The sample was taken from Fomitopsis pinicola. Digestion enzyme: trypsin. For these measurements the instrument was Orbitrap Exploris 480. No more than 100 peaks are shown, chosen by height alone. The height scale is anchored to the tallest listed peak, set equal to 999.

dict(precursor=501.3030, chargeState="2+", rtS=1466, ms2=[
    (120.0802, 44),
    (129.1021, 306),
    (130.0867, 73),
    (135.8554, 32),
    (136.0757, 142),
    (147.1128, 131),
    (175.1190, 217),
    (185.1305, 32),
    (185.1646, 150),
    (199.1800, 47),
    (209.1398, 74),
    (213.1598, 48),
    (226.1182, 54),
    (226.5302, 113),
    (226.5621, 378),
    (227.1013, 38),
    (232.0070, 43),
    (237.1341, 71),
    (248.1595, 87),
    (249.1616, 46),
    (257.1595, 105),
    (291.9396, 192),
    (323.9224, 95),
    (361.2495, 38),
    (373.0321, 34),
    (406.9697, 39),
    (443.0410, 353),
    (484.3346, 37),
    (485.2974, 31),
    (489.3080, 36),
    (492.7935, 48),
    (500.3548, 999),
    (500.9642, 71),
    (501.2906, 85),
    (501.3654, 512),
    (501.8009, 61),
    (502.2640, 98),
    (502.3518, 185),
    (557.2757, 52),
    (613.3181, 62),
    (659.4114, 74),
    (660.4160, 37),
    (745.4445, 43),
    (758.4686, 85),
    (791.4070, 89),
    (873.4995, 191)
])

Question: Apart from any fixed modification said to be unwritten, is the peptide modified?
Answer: No, nothing to report.

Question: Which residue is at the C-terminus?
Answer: The residue is lysine (K).

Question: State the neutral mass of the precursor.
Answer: A neutral mass of 1000.591 Da follows from (m/z − 1.00728) × 2.

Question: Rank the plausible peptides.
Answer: KDVGIGALTK [99%]

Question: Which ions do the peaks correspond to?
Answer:
129.1021 y1-H2O+
130.0867 y1-NH3+
147.1128 y1+
226.1182 b2-H2O+
227.1013 b2-NH3+
248.1595 y2+
257.1595 b5++
361.2495 y3+
489.3080 y5+
492.7935 prec-NH3++
659.4114 y7+
660.4160 y7+ 13C
758.4686 y8+
873.4995 y9+

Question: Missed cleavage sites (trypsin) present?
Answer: Missed cleavage count: 1; located after K1.

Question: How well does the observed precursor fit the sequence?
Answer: Calculated m/z 501.3031 implies an error of -0.2 ppm.